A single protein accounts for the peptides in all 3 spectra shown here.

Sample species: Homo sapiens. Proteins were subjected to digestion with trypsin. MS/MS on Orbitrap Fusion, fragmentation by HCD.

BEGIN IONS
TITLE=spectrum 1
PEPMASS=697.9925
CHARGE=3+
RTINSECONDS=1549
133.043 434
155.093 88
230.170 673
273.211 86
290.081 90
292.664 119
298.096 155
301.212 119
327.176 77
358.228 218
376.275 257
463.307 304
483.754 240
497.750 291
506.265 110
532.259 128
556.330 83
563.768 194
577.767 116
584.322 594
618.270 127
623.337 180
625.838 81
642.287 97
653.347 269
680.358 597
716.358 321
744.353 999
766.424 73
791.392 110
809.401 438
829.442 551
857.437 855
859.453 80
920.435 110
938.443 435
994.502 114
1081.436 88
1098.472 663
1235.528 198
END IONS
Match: [TMT6plex]-AGPEC[Carbamidomethyl]LHC[Carbamidomethyl]EEGC[Carbamidomethyl]SK[TMT6plex] (firm, 99%)
Fragment matches: 133.043 imm(C(cam)), 230.170 cleaved tag, 273.211 a1, 290.081 int. EC[Carbamidomethyl], 298.096 int. HC[Carbamidomethyl], 358.228 b2, 376.275 y1, 463.307 y2, 497.750 b7 2+, 556.330 a4, 577.767 b8 2+, 584.322 b4, 618.270 y8 2+, 623.337 y3, 642.287 b9 2+, 680.358 y4, 716.358 a5, 744.353 b5, 791.392 y5-H2O, 809.401 y5, 829.442 a6, 857.437 b6, 920.435 y6-H2O, 938.443 y6, 994.502 b7, 1098.472 y7, 1235.528 y8

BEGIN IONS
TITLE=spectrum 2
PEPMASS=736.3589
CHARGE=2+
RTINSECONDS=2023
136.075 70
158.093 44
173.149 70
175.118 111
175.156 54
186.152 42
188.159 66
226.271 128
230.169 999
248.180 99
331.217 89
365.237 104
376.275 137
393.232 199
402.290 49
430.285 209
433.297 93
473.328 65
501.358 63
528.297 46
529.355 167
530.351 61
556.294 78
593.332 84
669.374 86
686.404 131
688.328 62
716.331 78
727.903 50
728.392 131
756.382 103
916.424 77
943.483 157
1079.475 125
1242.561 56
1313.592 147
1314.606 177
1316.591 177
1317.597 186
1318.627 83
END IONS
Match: [TMT6plex]-YYC[Carbamidomethyl]YC[Carbamidomethyl]GK[TMT6plex] (firm, 99%)
Fragment matches: 136.075 imm(Y), 230.169 cleaved tag, 365.237 a1, 376.275 y1, 393.232 b1, 433.297 y2, 528.297 a2, 556.294 b2, 593.332 y3, 688.328 a3, 716.331 b3, 756.382 y4, 916.424 y5, 1079.475 y6

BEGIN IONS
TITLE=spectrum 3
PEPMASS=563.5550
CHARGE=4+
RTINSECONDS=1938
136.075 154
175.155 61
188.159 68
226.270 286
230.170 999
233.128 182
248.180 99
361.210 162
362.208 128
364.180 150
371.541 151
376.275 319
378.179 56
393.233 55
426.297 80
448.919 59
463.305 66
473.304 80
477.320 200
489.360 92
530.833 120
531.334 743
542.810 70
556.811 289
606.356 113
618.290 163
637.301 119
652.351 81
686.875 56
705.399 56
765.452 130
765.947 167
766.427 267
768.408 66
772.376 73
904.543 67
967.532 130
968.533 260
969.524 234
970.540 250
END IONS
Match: [TMT6plex]-MPC[Carbamidomethyl]HK[TMT6plex]PYLC[Carbamidomethyl]ETK[TMT6plex] (firm, 99%)
Fragment matches: 136.075 imm(Y), 230.170 cleaved tag, 361.210 b1, 371.541 b5 3+, 376.275 y1, 378.179 b4 2+, 477.320 y2, 556.811 b5 2+, 606.356 y3, 618.290 b3, 686.875 b7 2+

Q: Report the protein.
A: NF-X1-type zinc finger protein NFXL1 (NFXL1, Q6ZNB6).

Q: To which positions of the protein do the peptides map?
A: YYCYCGK (232-238), MPCHKPYLCETK (458-469), AGPECLHCEEGCSK (694-707).

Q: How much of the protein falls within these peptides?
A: The peptides include 33 of the 911 residues of the protein (4%).